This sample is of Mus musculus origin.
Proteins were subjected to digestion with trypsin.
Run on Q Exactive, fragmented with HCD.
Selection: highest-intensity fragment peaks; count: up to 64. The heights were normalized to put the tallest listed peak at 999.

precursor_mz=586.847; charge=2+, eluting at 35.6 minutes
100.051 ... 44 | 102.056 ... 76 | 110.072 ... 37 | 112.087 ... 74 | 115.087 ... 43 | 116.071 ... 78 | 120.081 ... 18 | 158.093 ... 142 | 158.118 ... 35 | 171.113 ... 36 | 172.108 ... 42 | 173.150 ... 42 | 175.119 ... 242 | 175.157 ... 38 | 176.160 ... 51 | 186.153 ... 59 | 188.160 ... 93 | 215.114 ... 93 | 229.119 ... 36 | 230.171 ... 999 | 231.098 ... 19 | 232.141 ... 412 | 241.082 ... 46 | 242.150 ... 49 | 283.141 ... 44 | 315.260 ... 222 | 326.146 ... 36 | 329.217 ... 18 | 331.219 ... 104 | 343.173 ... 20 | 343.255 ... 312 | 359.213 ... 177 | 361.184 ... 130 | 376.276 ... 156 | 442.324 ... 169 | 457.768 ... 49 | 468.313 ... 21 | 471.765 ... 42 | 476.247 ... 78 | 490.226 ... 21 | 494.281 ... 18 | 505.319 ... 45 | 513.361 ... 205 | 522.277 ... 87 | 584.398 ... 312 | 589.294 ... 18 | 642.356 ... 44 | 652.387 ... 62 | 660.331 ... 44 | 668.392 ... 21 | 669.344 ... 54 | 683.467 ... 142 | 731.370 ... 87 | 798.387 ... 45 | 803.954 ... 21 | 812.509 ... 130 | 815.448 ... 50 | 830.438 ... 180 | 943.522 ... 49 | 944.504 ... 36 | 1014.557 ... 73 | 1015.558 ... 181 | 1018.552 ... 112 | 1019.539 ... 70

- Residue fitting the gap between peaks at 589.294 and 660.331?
  Observed difference: 71.037. Matching residue: alanine (A). Residue mass: 71.037.

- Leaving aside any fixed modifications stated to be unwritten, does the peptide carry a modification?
  Yes. Modification entry: a TMT 6/10/11-plex tag on the N-terminus.

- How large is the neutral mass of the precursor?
  1171.679 Da, obtained as 2 × (m/z − 1.00728).

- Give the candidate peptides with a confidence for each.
  [+229.1629]-IVAAVEEGR
Posterior probability: 99%

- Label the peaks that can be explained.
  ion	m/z
immonium E	102.056
immonium R-NH3	112.087
y1-NH3	158.093
int. VA	171.113
y1	175.119
y2-NH3	215.114
int. VE	229.119
intact tag	230.171
y2	232.141
int. VAA	242.150
a1	315.260
y3-H2O	343.173
b1	343.255
y3	361.184
b2	442.324
y4	490.226
b3	513.361
b4	584.398
y5	589.294
y6	660.331
b5	683.467
y7	731.370
b6	812.509
y8	830.438

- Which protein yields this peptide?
  Sarcoplasmic/endoplasmic reticulum calcium ATPase 1 (Atp2a1, Q8R429), residues 743 to 751 (not unique: other genes encoding it, 2).

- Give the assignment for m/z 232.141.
  m/z 232.141, ion y2, the last 2 residues (GR), charge 1+.

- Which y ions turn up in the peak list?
  y1, y2, y3, y4, y5, y6, y7 and y8.